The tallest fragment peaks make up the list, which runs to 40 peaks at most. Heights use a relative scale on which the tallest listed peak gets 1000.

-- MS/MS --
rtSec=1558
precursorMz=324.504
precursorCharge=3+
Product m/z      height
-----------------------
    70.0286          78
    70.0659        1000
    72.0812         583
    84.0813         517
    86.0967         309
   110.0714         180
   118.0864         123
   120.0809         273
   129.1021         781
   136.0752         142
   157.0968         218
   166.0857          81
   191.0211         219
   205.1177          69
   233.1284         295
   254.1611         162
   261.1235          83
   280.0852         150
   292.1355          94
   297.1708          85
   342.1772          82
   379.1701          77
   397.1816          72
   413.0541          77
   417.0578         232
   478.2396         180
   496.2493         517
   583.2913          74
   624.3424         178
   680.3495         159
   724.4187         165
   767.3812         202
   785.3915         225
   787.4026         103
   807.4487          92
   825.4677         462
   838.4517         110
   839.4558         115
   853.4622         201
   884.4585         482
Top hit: SPYKPGHSV
How sure: very strong, 99%
Modifications: none
Chemical formula: C44H66N12O13
Calculated monoisotopic mass: 970.4872 Da
Matched intensity: 56%
Cleavages seen: 7 of 8
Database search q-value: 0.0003
Protein: Zinc finger protein 703 (ZNF703, Q9H7S9)
Residues whose order the peaks leave open: P5-G6
Fragment annotation:
m/z 70.0659: immonium P
m/z 72.0812: immonium V
m/z 84.0813: immonium K-NH3
m/z 110.0714: immonium H
m/z 118.0864: y1
m/z 136.0752: immonium Y
m/z 157.0968: a2
m/z 205.1177: y2
m/z 233.1284: int PY-CO
m/z 261.1235: int PY
m/z 342.1772: y3
m/z 379.1701: int PGHS
m/z 478.2396: y5-H2O
m/z 496.2493: y5
m/z 624.3424: y6
m/z 680.3495: int PYKPGH
m/z 767.3812: b7
m/z 787.4026: y7
m/z 884.4585: y8

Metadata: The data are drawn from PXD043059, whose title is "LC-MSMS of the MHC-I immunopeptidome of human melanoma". Sample species: Homo sapiens. Recorded for this sample: extract: MHC class I immunoprecipitated peptides. Which protease was used? None; the peptides were measured undigested. The peptides were measured on orbitrap.